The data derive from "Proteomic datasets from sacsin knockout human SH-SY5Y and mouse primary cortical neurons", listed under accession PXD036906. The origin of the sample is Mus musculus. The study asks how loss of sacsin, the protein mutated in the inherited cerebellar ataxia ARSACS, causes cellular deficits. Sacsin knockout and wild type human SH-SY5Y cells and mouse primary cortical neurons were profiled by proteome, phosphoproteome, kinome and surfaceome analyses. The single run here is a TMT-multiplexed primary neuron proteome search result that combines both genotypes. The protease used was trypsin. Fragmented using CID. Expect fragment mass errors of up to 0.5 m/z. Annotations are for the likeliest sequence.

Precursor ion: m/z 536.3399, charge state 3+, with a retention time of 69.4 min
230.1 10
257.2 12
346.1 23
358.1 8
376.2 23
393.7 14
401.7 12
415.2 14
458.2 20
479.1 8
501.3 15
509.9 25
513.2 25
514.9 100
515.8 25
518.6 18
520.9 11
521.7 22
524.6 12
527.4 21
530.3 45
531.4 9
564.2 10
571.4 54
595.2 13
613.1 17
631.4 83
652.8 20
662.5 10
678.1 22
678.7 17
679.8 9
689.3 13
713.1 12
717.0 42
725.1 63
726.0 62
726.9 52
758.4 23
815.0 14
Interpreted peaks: 401.7 b4++ | 458.2 b5++ +L | 514.9 b6++ +L | 571.4 b7++ +L | 652.8 b8++ +Y | 717.0 b9++ +Q | 530.3 precursor-H2O+++
Possible identities:
* (tmt)-K(tmt)GASLLLYQR (very strong)
PTMs: a TMT 6/10/11-plex tag on the N-terminus and a TMT 6/10/11-plex tag on K1 | Theoretical neutral mass: 1605.9972 Da | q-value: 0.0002 | Protein match: SLIT-ROBO Rho GTPase-activating protein 2 (Srgap2, Q91Z67) | Order taken from the database: K1-S4